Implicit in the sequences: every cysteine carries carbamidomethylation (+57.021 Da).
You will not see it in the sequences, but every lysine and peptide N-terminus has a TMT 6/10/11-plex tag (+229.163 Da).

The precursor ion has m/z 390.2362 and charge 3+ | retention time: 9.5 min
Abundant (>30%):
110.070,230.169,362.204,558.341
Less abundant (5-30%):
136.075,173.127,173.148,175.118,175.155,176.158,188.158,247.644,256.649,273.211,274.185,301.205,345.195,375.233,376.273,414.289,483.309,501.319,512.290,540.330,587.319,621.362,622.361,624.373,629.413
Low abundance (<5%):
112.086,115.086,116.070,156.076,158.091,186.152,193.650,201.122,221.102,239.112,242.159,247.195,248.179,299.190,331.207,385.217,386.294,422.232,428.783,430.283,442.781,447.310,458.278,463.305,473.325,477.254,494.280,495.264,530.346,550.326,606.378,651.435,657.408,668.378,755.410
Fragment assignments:
y1 175.118
y2 274.185
y3 375.233
y4 512.290
y4²⁺ 256.649
y6 668.378
y7 755.410
b1 301.205
b2 414.289
b3 501.319
b4 558.341
b5 657.408
y1-NH3 158.091
y4-H2O 494.280
y4-NH3 495.264
y4-H2O²⁺ 247.644
b3-H2O 483.309
b4-H2O 540.330
a1 273.211
a2 386.294
a3 473.325
a4 530.346
a5 629.413
internal IS-CO 173.127
internal IS 201.122
internal HT-H2O 221.102
internal HT 239.112
Imm-H 110.070
Imm-R-NH3 112.086
whole tag 230.169
Sequence: AISGVHTVR [0.99]
Modified residues: only the fixed ones | Elemental formula: C48[13C]4H90N15[15N]O14 | Calculated mass: 1167.6927 Da | Error: -5.1 ppm | Intensity explained: 62% | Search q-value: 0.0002 | Measured neutral mass: 1167.687 Da | Order not shown by the fragments: none

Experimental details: Digest: trypsin. Fragmentation | HCD.